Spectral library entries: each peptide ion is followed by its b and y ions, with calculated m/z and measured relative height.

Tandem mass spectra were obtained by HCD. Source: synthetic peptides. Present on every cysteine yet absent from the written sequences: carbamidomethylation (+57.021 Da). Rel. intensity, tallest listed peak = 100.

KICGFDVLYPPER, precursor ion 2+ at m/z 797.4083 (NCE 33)
	mz: 175.119 ab: 15 id: y1
	mz: 242.186 ab: 8 id: b2
	mz: 401.214 ab: 8 id: y3
	mz: 402.217 ab: 6 id: b3
	mz: 459.238 ab: 1 id: b4
	mz: 498.267 ab: 100 id: y4
	mz: 606.307 ab: 4 id: b5
	mz: 661.330 ab: 28 id: y5
	mz: 721.334 ab: 9 id: b6
	mz: 774.414 ab: 28 id: y6
	mz: 820.402 ab: 4 id: b7
	mz: 873.483 ab: 31 id: y7
	mz: 933.486 ab: 5 id: b8
	mz: 988.510 ab: 21 id: y8
	mz: 1096.550 ab: 10 id: b9
	mz: 1135.578 ab: 9 id: y9
	mz: 1192.600 ab: 30 id: y10
	mz: 1193.602 ab: 15 id: b10
	mz: 1352.630 ab: 56 id: y11
	mz: 1465.714 ab: 16 id: y12

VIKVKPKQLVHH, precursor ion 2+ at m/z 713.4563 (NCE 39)
	mz: 156.077 ab: 100 id: y1
	mz: 213.160 ab: 13 id: b2
	mz: 293.136 ab: 26 id: y2
	mz: 341.255 ab: 10 id: b3
	mz: 392.204 ab: 8 id: y3
	mz: 429.751 ab: 2 id: y7++
	mz: 440.323 ab: 28 id: b4
	mz: 493.798 ab: 3 id: y8++
	mz: 505.288 ab: 6 id: y4
	mz: 607.380 ab: 5 id: y10++
	mz: 633.347 ab: 4 id: y5
	mz: 761.442 ab: 3 id: y6
	mz: 858.494 ab: 32 id: y7
	mz: 921.624 ab: 8 id: b8
	mz: 986.589 ab: 13 id: y8
	mz: 1034.708 ab: 3 id: b9
	mz: 1085.658 ab: 7 id: y9
	mz: 1133.777 ab: 3 id: b10
	mz: 1213.753 ab: 6 id: y10
	mz: 1270.836 ab: 5 id: b11

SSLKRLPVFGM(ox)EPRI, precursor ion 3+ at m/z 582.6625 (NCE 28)
	mz: 175.071 ab: 21 id: b2
	mz: 286.679 ab: 4 id: b5++
	mz: 288.155 ab: 1 id: b3
	mz: 331.171 ab: 3 id: y5++
	mz: 343.221 ab: 9 id: b6++
	mz: 359.681 ab: 5 id: y6++
	mz: 385.256 ab: 100 id: y3
	mz: 391.748 ab: 7 id: b7++
	mz: 433.215 ab: 26 id: y7++
	mz: 441.282 ab: 55 id: b8++
	mz: 514.298 ab: 14 id: y4
	mz: 514.816 ab: 32 id: b9++
	mz: 531.276 ab: 9 id: y9++
	mz: 543.327 ab: 9 id: b10++
	mz: 572.352 ab: 7 id: b5
	mz: 587.818 ab: 3 id: y10++
	mz: 616.845 ab: 8 id: b11++
	mz: 661.334 ab: 12 id: y5
	mz: 665.869 ab: 16 id: y11++
	mz: 681.366 ab: 54 id: b12++
	mz: 685.436 ab: 12 id: b6
	mz: 718.355 ab: 48 id: y6
	mz: 729.916 ab: 36 id: y12++
	mz: 786.458 ab: 27 id: y13++
	mz: 829.974 ab: 2 id: y14++
	mz: 865.424 ab: 46 id: y7
	mz: 881.557 ab: 15 id: b8
	mz: 964.492 ab: 4 id: y8
	mz: 1028.625 ab: 4 id: b9
	mz: 1061.545 ab: 3 id: y9
	mz: 1085.647 ab: 1 id: b10

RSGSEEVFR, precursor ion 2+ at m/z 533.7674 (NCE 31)
	mz: 175.119 ab: 100 id: y1
	mz: 244.140 ab: 7 id: b2
	mz: 301.162 ab: 3 id: b3
	mz: 322.187 ab: 9 id: y2
	mz: 323.643 ab: 3 id: b6++
	mz: 373.177 ab: 5 id: b7++
	mz: 388.194 ab: 4 id: b4
	mz: 421.256 ab: 51 id: y3
	mz: 446.712 ab: 3 id: b8++
	mz: 517.237 ab: 35 id: b5
	mz: 550.298 ab: 33 id: y4
	mz: 646.279 ab: 75 id: b6
	mz: 679.341 ab: 6 id: y5
	mz: 745.348 ab: 60 id: b7
	mz: 766.373 ab: 5 id: y6
	mz: 823.394 ab: 19 id: y7
	mz: 892.416 ab: 53 id: b8
	mz: 910.427 ab: 56 id: y8

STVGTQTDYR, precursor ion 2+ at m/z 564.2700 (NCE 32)
	mz: 175.119 ab: 5 id: y1
	mz: 189.087 ab: 23 id: b2
	mz: 288.155 ab: 1 id: b3
	mz: 338.182 ab: 48 id: y2
	mz: 341.661 ab: 1 id: y5++
	mz: 345.177 ab: 2 id: b4
	mz: 392.185 ab: 3 id: y6++
	mz: 453.209 ab: 5 id: y3
	mz: 470.230 ab: 3 id: y8++
	mz: 554.257 ab: 14 id: y4
	mz: 682.315 ab: 18 id: y5
	mz: 783.363 ab: 19 id: y6
	mz: 840.385 ab: 100 id: y7
	mz: 939.453 ab: 30 id: y8

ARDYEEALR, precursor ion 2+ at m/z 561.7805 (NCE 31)
	mz: 175.119 ab: 100 id: y1
	mz: 228.146 ab: 15 id: b2
	mz: 288.203 ab: 8 id: y2
	mz: 343.172 ab: 36 id: b3
	mz: 359.240 ab: 54 id: y3
	mz: 418.183 ab: 12 id: b7++
	mz: 488.283 ab: 40 id: y4
	mz: 526.262 ab: 20 id: y8++
	mz: 617.325 ab: 25 id: y5
	mz: 635.278 ab: 29 id: b5
	mz: 764.321 ab: 57 id: b6
	mz: 780.389 ab: 47 id: y6
	mz: 835.358 ab: 54 id: b7
	mz: 895.416 ab: 76 id: y7
	mz: 948.442 ab: 58 id: b8

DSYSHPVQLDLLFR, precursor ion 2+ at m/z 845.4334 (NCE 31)
	mz: 175.119 ab: 4 id: y1
	mz: 322.187 ab: 1 id: y2
	mz: 366.130 ab: 1 id: b3
	mz: 453.162 ab: 3 id: b4
	mz: 548.355 ab: 14 id: y4
	mz: 550.827 ab: 4 id: y9++
	mz: 590.221 ab: 19 id: b5
	mz: 619.356 ab: 12 id: y10++
	mz: 662.872 ab: 7 id: y11++
	mz: 663.382 ab: 7 id: y5
	mz: 744.404 ab: 4 id: y12++
	mz: 776.466 ab: 4 id: y6
	mz: 786.342 ab: 3 id: b7
	mz: 787.920 ab: 10 id: y13++
	mz: 904.525 ab: 8 id: y7
	mz: 914.400 ab: 1 id: b8
	mz: 1003.594 ab: 5 id: y8
	mz: 1027.484 ab: 1 id: b9
	mz: 1100.646 ab: 100 id: y9
	mz: 1142.511 ab: 5 id: b10
	mz: 1237.705 ab: 5 id: y10
	mz: 1255.595 ab: 1 id: b11
	mz: 1324.737 ab: 3 id: y11
	mz: 1368.679 ab: 1 id: b12

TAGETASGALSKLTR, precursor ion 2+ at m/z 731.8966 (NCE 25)
	mz: 173.092 ab: 16 id: b2
	mz: 175.119 ab: 5 id: y1
	mz: 230.114 ab: 11 id: b3
	mz: 276.167 ab: 5 id: y2
	mz: 359.156 ab: 21 id: b4
	mz: 389.251 ab: 11 id: y3
	mz: 460.204 ab: 11 id: b5
	mz: 517.346 ab: 11 id: y4
	mz: 531.241 ab: 11 id: b6
	mz: 552.822 ab: 32 id: y11++
	mz: 604.378 ab: 16 id: y5
	mz: 617.344 ab: 11 id: y12++
	mz: 645.854 ab: 100 id: y13++
	mz: 681.373 ab: 16 id: y14++
	mz: 717.462 ab: 16 id: y6
	mz: 788.499 ab: 11 id: y7
	mz: 845.520 ab: 47 id: y8
	mz: 932.552 ab: 74 id: y9
	mz: 1003.589 ab: 53 id: y10
	mz: 1104.637 ab: 53 id: y11
	mz: 1290.701 ab: 16 id: y13

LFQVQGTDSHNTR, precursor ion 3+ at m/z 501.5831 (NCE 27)
	mz: 175.119 ab: 3 id: y1
	mz: 261.160 ab: 43 id: b2
	mz: 264.138 ab: 3 id: y4++
	mz: 276.167 ab: 5 id: y2
	mz: 307.654 ab: 16 id: y5++
	mz: 365.167 ab: 5 id: y6++
	mz: 389.218 ab: 31 id: b3
	mz: 390.210 ab: 16 id: y3
	mz: 415.691 ab: 5 id: y7++
	mz: 444.202 ab: 51 id: y8++
	mz: 488.287 ab: 5 id: b4
	mz: 508.231 ab: 46 id: y9++
	mz: 527.268 ab: 8 id: y4
	mz: 557.765 ab: 100 id: y10++
	mz: 614.300 ab: 31 id: y5
	mz: 621.795 ab: 79 id: y11++
	mz: 695.329 ab: 46 id: y12++
	mz: 729.327 ab: 11 id: y6
	mz: 830.375 ab: 7 id: y7
	mz: 887.397 ab: 39 id: y8
	mz: 1015.455 ab: 20 id: y9
	mz: 1114.524 ab: 7 id: y10

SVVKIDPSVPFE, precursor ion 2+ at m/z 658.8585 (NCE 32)
	mz: 148.060 ab: 3 id: y1
	mz: 187.108 ab: 5 id: b2
	mz: 286.176 ab: 4 id: b3
	mz: 295.129 ab: 35 id: y2
	mz: 392.182 ab: 100 id: y3
	mz: 414.271 ab: 3 id: b4
	mz: 491.250 ab: 1 id: y4
	mz: 527.355 ab: 7 id: b5
	mz: 642.382 ab: 11 id: b6
	mz: 739.435 ab: 5 id: b7
	mz: 826.467 ab: 3 id: b8
	mz: 925.535 ab: 21 id: b9

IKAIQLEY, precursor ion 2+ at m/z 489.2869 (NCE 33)
	mz: 182.081 ab: 100 id: y1
	mz: 242.186 ab: 15 id: b2
	mz: 277.687 ab: 5 id: b5++
	mz: 311.124 ab: 6 id: y2
	mz: 313.223 ab: 15 id: b3
	mz: 334.229 ab: 2 id: b6++
	mz: 426.307 ab: 6 id: b4
	mz: 552.266 ab: 3 id: y4
	mz: 554.366 ab: 31 id: b5
	mz: 667.450 ab: 20 id: b6
	mz: 796.493 ab: 14 id: b7
	mz: 864.483 ab: 8 id: y7

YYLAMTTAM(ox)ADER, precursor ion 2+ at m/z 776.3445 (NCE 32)
	mz: 175.119 ab: 14 id: y1
	mz: 304.162 ab: 38 id: y2
	mz: 327.134 ab: 100 id: b2
	mz: 405.177 ab: 2 id: y7++
	mz: 419.188 ab: 3 id: y3
	mz: 440.218 ab: 37 id: b3
	mz: 490.226 ab: 6 id: y4
	mz: 511.255 ab: 13 id: b4
	mz: 637.261 ab: 9 id: y5
	mz: 642.296 ab: 2 id: b5
	mz: 708.298 ab: 16 id: y6
	mz: 809.346 ab: 23 id: y7
	mz: 910.393 ab: 44 id: y8
	mz: 1041.434 ab: 39 id: y9
	mz: 1112.471 ab: 38 id: y10
	mz: 1225.555 ab: 21 id: y11

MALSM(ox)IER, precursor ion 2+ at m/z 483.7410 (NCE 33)
	mz: 175.119 ab: 23 id: y1
	mz: 203.085 ab: 76 id: b2
	mz: 282.644 ab: 1 id: y4++
	mz: 304.162 ab: 8 id: y2
	mz: 316.169 ab: 10 id: b3
	mz: 326.160 ab: 7 id: y5++
	mz: 382.702 ab: 8 id: y6++
	mz: 417.246 ab: 16 id: y3
	mz: 564.281 ab: 20 id: y4
	mz: 651.313 ab: 100 id: y5
	mz: 764.397 ab: 70 id: y6
	mz: 835.434 ab: 48 id: y7